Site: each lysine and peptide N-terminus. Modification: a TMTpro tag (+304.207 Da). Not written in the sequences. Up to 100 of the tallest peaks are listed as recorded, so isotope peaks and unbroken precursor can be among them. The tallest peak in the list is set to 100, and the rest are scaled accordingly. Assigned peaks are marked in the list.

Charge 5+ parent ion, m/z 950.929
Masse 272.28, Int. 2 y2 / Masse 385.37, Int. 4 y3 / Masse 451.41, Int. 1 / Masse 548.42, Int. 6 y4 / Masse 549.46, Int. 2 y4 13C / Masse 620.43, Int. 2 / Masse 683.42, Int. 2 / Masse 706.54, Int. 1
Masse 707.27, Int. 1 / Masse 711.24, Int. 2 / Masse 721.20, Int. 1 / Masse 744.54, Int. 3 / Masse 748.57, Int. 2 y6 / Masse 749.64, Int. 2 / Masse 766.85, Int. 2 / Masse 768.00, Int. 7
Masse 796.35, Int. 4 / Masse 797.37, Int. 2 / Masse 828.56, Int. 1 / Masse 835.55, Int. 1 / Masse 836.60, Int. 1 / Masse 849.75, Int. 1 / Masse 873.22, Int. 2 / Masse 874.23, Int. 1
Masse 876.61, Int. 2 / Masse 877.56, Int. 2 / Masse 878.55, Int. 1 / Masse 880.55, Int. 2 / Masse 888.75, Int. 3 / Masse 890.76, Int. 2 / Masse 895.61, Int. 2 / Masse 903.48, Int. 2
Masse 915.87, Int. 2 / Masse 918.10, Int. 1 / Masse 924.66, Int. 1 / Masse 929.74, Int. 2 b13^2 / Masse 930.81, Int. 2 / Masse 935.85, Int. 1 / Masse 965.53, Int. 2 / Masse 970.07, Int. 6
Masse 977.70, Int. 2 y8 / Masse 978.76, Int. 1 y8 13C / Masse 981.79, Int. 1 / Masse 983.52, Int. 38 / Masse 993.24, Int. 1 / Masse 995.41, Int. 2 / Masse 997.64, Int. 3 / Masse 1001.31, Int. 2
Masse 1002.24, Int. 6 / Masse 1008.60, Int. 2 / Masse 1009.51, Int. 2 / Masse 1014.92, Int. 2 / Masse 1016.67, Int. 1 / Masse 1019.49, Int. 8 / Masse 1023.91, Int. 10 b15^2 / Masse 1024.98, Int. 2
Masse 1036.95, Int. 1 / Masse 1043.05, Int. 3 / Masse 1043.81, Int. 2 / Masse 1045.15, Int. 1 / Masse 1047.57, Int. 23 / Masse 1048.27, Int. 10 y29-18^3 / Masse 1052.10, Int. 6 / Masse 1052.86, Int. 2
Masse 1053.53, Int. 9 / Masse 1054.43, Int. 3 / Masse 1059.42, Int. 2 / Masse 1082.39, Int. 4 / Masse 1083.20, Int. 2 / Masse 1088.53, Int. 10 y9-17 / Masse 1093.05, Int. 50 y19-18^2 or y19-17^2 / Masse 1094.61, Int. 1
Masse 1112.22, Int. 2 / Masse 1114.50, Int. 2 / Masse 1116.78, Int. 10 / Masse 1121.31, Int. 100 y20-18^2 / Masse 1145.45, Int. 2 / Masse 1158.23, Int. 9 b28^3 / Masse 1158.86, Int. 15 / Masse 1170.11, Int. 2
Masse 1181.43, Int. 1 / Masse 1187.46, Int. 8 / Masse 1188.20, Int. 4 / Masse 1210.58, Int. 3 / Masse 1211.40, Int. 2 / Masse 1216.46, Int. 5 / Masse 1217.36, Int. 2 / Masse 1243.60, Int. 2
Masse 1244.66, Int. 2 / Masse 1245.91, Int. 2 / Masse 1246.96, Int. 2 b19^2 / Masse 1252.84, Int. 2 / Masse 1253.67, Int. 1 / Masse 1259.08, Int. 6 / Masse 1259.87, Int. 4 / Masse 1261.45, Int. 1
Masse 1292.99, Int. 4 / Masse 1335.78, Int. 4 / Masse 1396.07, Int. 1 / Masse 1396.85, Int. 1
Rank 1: TGKPLSVELGPGIMGAIFDGIQRPLSDISSQTQSIYIPR, probability 0.98
Calculated mass: 4749.6025 Da
Share of listed intensity explained: 43%
Protein: V-type proton ATPase catalytic subunit A (ATP6V1A, P38606)

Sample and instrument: Sample source (organism): Homo sapiens. Experimental condition: strain: HEK293T; material: cultured cells; extract: AHA-labelled newly synthesized proteins, streptavidin enrichment. Proteolysis: trypsin. Precursors were fragmented using CID; instrument: Orbitrap Fusion Lumos. Fragment tolerance: 0.5 m/z.